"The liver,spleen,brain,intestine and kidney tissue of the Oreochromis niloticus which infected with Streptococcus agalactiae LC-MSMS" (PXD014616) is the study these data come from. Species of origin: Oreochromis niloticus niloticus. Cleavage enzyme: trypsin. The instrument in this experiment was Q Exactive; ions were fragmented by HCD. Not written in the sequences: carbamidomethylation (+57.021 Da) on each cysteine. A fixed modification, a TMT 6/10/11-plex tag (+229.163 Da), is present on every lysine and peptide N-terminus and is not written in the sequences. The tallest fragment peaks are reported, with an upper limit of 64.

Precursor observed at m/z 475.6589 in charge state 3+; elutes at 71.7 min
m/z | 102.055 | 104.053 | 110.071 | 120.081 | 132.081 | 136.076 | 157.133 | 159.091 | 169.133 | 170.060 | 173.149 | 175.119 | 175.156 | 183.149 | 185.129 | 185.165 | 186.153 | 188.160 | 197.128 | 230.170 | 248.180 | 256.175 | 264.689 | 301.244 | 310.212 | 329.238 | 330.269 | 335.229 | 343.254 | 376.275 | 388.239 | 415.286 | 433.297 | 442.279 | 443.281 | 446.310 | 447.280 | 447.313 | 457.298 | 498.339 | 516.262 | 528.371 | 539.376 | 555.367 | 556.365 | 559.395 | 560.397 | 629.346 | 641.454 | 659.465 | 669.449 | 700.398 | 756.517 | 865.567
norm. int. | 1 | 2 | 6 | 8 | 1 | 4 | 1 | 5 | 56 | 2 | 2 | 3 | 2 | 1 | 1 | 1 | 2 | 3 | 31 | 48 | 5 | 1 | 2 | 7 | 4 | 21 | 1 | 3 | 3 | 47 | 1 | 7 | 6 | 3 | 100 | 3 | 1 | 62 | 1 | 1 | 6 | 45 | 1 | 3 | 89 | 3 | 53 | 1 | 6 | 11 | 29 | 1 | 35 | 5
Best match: VNIIPVIAK 0.75; or VNIIPVLAK 0.25
Neutral mass: 1423.955 Da
Matched peaks, assuming the first: b2 = 443.281, b3 = 556.365, y2 = 447.313, int. PV-CO = 169.133, y3 = 560.397, whole tag = 230.170, y1 = 376.275, a3 = 528.371, y5 = 756.517, int. PV = 197.128, b4 = 669.449, b1 = 329.238, y4 = 659.465, a2 = 415.286, a1 = 301.244, y4-H2O = 641.454, b6 = 865.567, int. IPV = 310.212, int. IA-CO = 157.133, int. IA = 185.129